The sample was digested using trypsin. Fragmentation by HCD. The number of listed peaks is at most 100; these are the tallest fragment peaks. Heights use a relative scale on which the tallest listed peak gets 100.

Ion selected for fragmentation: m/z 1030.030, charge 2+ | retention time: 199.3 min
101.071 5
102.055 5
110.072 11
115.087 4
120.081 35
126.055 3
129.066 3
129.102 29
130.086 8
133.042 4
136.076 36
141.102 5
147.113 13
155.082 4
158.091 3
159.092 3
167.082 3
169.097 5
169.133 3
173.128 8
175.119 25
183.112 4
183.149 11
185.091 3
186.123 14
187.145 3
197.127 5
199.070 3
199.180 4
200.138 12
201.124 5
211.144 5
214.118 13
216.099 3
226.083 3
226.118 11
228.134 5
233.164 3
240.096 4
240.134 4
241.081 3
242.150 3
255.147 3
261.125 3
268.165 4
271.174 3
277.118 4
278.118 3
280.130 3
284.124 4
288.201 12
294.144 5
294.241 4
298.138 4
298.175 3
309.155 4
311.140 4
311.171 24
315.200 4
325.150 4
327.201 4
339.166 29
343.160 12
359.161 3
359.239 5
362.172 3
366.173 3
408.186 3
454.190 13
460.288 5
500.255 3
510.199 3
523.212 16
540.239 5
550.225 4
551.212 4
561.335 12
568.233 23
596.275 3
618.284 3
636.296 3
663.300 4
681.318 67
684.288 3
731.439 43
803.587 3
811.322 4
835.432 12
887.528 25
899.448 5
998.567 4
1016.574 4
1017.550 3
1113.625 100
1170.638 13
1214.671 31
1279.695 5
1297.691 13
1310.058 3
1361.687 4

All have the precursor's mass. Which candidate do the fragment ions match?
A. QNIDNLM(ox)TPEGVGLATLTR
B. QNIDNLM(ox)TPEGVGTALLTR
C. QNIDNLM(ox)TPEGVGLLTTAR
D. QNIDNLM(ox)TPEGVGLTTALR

Pick D, QNIDNLM(ox)TPEGVGLTTALR. Matched b and y ions by option: 8 for A, 7 for B, 8 for C and 10 for D.

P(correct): 0.99
Annotation:
- a1+, 101.071
- immonium E, 102.055
- y1-NH3+, 158.091
- y1+, 175.119
- int. NI-CO, 200.138
- int. GVG, 214.118
- b2-NH3+, 226.083
- int. NI, 228.134
- int. LM(ox), 261.125
- y2-NH3+, 271.174
- int. PEG, 284.124
- y2+, 288.201
- int. GVGL, 327.201
- b3-NH3+, 339.166
- int. NID, 343.160
- y3+, 359.239
- int. LM(ox)T, 362.172
- b4-NH3+, 454.190
- y4+, 460.288
- y5+, 561.335
- b5-NH3+, 568.233
- b6-NH3+, 681.318
- y7+, 731.439
- y9+, 887.528
- y10-H2O+, 998.567
- y10+, 1016.574
- y11+, 1113.625
- y12+, 1214.671